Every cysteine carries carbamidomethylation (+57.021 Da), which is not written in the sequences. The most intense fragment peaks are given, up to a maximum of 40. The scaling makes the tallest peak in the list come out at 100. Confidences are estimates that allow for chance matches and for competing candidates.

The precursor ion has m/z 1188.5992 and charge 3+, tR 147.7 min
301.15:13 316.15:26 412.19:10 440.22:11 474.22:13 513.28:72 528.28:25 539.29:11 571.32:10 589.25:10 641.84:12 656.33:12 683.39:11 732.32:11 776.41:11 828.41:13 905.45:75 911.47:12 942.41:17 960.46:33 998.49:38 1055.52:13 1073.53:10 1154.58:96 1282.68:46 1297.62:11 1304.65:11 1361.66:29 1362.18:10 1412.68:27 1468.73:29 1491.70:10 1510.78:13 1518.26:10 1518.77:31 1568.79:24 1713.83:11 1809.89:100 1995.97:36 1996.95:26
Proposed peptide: TAGAQVVLTDQ[Deamidated]ELQLWPSDLDKPSASEGLPPGSR
Confidence in the match: possible, 40%
Lower-ranked matches: TAGAQVVLTDQELQ[Deamidated]LWPSDLDKPSASEGLPPGSR - unlikely, 20%; TAGAQVVLTDQELQLWPSDLDKPSASEGLPPGSR selected as M+1 - unlikely, 15%
Observed mass: 3562.776 Da
Annotation, taking the likeliest candidate:
513.28: y5
683.39: y7 +GL
1154.58: y12
1282.68: y13 +K
641.84: y13^2
1510.78: y15 +LD
1809.89: y18 +PSD
905.45: y18^2
1995.97: y19 +W
998.49: y19^2
1304.65: y24^2
1362.18: y25^2 +D
1412.68: y26^2 +T
1518.77: y28^2 +VL
301.15: b4
528.28: b6 +QV
412.19: b5-17
316.15: SDL internal
656.33: PSDLDK internal

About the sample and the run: Organism: Mus musculus. Experimental condition: genotype: wild type. Protease for the digest: trypsin. MS/MS on Q Exactive Plus, fragmentation by HCD.